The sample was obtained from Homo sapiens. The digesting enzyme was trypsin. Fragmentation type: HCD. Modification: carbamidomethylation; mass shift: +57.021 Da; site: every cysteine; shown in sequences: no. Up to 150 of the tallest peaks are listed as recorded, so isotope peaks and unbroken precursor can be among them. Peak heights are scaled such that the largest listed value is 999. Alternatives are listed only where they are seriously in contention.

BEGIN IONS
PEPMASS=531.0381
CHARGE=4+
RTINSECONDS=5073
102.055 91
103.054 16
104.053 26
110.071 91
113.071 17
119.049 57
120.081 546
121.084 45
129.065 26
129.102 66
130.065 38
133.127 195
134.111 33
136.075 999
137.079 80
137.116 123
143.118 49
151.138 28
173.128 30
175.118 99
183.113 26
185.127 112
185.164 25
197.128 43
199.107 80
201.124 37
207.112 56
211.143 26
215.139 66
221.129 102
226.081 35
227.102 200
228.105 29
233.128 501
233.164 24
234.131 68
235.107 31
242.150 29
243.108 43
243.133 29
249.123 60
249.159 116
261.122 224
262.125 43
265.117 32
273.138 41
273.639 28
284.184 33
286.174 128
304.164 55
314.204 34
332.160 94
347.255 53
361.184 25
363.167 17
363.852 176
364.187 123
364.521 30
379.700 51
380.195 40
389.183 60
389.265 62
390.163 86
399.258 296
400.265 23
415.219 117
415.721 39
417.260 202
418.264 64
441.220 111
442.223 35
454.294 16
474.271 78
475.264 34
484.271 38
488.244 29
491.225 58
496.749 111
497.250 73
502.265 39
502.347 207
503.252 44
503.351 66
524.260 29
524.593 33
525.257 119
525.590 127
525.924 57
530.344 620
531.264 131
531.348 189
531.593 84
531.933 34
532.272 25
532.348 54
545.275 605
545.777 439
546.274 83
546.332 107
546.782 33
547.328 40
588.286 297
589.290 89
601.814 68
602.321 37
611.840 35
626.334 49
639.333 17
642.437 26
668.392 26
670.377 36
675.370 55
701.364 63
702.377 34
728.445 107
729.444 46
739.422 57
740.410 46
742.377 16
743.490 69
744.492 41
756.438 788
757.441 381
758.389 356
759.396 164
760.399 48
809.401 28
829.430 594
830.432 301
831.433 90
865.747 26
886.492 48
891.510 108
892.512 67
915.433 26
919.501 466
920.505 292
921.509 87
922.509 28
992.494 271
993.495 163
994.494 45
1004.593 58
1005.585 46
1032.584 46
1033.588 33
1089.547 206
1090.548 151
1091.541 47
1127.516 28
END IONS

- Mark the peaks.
  * 175.118 = y1+ +R
* 304.164 = y2+ +E
* 441.220 = y3+ +H
* 588.286 = y4+ +F
* 701.364 = y5+ +I
* 758.389 = y6+ +G
* 379.700 = y6++
* 829.430 = y7+ +A
* 415.219 = y7++
* 992.494 = y8+ +Y
* 496.749 = y8++
* 1089.547 = y9+ +P
* 545.275 = y9++
* 363.852 = y9+++
* 601.814 = y10++ +L
* 417.260 = b3+ +RFL
* 314.204 = b5++ +LP
* 756.438 = b6+ +E
* 919.501 = b7+ +Y
* 1032.584 = b8+ +L
* 702.377 = b12-NH3++
* 389.265 = a3+
* 728.445 = a6+
* 891.510 = a7+
* 1004.593 = a8+
* 129.065 = int(AG)
* 199.107 = int(PE-CO)
* 207.112 = int(YA-CO)
* 211.143 = int(LP)
* 227.102 = int(PE)
* 233.128 = int(PY-CO)
* 235.107 = int(YA)
* 242.150 = int(AGI)
* 261.122 = int(PY)
* 332.160 = int(PYA)
* 389.183 = int(PYAG)
* 390.163 = int(PEY)
* 502.265 = int(PYAGI)
* 503.252 = int(LPEY)
* 102.055 = imm. E
* 110.071 = imm. H
* 120.081 = imm. F
* 136.075 = imm. Y
* 121.084 = imm. F 13C
* 137.079 = imm. Y 13C
* 228.105 = int(PE) 13C
* 234.131 = int(PY-CO) 13C
* 262.125 = int(PY) 13C
* 364.187 = y9+++ 13C
* 364.521 = y9+++ 13C2
* 415.721 = y7++ 13C
* 418.264 = b3+ 13C
* 442.223 = y3+ 13C
* 497.250 = y8++ 13C
* 545.777 = y9++ 13C
* 589.290 = y4+ 13C
* 602.321 = y10++ 13C
* 729.444 = a6+ 13C
* 757.441 = b6+ 13C
* 759.396 = y6+ 13C
* 760.399 = y6+ 13C2
* 830.432 = y7+ 13C
* 831.433 = y7+ 13C2
* 892.512 = a7+ 13C
* 920.505 = b7+ 13C
* 921.509 = b7+ 13C2
* 922.509 = b7+ 13C3
* 993.495 = y8+ 13C
* 994.494 = y8+ 13C2
* 1033.588 = b8+ 13C
* 1090.548 = y9+ 13C

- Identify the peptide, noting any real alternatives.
  1. RFLLPEYLPYAGIFHER: 99%

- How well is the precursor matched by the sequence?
  Theoretical m/z 531.0375; mass error +1.2 ppm.

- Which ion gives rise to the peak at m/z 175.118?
  The signal at m/z 175.118 corresponds to y1+, namely the last residue (R), charge 1+.